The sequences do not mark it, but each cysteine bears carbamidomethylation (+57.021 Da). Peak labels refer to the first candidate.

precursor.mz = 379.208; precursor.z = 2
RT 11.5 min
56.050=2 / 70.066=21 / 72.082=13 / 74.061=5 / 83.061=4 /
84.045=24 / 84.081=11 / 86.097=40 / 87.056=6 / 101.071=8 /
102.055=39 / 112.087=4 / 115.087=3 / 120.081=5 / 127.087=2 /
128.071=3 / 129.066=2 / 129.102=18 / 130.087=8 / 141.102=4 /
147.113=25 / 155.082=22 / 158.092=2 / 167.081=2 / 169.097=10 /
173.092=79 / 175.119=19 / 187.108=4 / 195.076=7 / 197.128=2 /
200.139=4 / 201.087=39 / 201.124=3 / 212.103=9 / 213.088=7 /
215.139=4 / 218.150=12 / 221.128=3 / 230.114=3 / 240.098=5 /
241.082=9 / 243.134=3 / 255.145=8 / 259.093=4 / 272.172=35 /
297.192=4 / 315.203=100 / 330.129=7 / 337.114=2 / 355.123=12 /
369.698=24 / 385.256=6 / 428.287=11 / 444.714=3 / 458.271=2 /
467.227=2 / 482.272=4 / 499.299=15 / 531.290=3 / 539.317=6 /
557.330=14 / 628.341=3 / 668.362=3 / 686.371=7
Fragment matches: {"147.113": "y1", "218.150": "y2", "315.203": "y3", "428.287": "y4", "557.330": "y5", "686.371": "y6", "201.087": "b2", "330.129": "b3", "129.102": "y1-H2O", "130.087": "y1-NH3", "200.139": "y2-H2O", "201.124": "y2-NH3", "297.192": "y3-H2O", "539.317": "y5-H2O", "668.362": "y6-H2O", "173.092": "a2", "141.102": "internal-PA-CO", "169.097": "internal-PA", "215.139": "internal-EI-CO", "241.082": "internal-EE-H2O", "243.134": "internal-EI", "259.093": "internal-EE", "70.066": "imm P", "84.045": "imm E-H2O", "84.081": "imm K-NH3", "86.097": "imm L/I", "102.055": "imm E"}
Top hit: AEEIPAK
P(correct): 70%
Not ruled out: AEELPAK (30%)

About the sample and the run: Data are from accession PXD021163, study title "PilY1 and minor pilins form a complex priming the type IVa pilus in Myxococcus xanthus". Sample species: Myxococcus xanthus DK 1622. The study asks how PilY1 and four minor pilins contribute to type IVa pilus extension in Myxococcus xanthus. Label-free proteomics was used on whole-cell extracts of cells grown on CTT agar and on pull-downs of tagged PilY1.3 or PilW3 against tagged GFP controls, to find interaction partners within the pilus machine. The sample: strain: DK1622 derivative. For digestion, trypsin was used. Data were collected on Q Exactive.